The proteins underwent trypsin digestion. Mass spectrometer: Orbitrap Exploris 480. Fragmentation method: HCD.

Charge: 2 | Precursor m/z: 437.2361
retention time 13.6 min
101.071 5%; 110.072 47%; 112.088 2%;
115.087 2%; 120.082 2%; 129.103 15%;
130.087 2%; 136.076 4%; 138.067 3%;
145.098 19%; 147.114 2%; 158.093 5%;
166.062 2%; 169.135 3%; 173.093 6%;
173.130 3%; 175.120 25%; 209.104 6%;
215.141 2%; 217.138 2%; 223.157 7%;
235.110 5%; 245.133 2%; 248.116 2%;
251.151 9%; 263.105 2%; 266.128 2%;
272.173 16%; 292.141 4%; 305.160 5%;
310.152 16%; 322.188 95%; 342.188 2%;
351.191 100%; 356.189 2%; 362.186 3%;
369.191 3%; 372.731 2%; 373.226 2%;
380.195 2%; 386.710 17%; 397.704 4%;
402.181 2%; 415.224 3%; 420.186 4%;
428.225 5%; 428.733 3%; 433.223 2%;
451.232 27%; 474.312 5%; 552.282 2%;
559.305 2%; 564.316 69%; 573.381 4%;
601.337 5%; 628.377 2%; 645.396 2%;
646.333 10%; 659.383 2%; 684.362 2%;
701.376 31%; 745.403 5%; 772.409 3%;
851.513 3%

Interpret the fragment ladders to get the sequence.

With m/z 437.2361 and charge 2+, the precursor has a neutral mass of 872.458 Da.

y ladder as read from the C-terminus, with water plus a proton (19.018) as the base:
y1 175.120: +156.102 = R
y2 322.188: +147.068 = F
y3 451.232: +129.044 = E
y4 564.316: +113.084 = L/I
y5 701.376: +137.060 = H
y6 772.409: +71.033 = A
Remaining mass between the last y ion and MH+: 101.06 = T

b-ion series, N-terminus onward, starting at 1.007 (a proton):
b2 173.093: +172.086 = possibly A + T
b3 310.152: +137.059 = H
b5 552.282: +242.130 = possibly E + L/I, or K + N
Step from the final b ion to the whole peptide (MH+ - H2O): 303.17 = possibly F + R

Calculated mass 872.450 Da; matched peptide TAHLEFR. The mass differences alone cannot distinguish L from I.

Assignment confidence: firm, 99%
Peak identities: 175.120 -> y1 +R | 322.188 -> y2 +F | 451.232 -> y3 +E | 564.316 -> y4 +L | 701.376 -> y5 +H | 351.191 -> y5^2+ | 772.409 -> y6 +A | 386.710 -> y6^2+ | 173.093 -> b2 +TA | 310.152 -> b3 +H | 552.282 -> b5 +LE | 158.093 -> y1-NH3 | 305.160 -> y2-NH3 | 433.223 -> y3-H2O | 342.188 -> y5-H2O^2+ | 292.141 -> b3-H2O | 145.098 -> a2 | 428.225 -> precursor-H2O^2+ | 209.104 -> internal-AH | 223.157 -> internal-HL-CO | 251.151 -> internal-HL | 362.186 -> internal-HLE-H2O | 380.195 -> internal-HLE | 110.072 -> immonium H | 112.088 -> immonium R-NH3 | 120.082 -> immonium F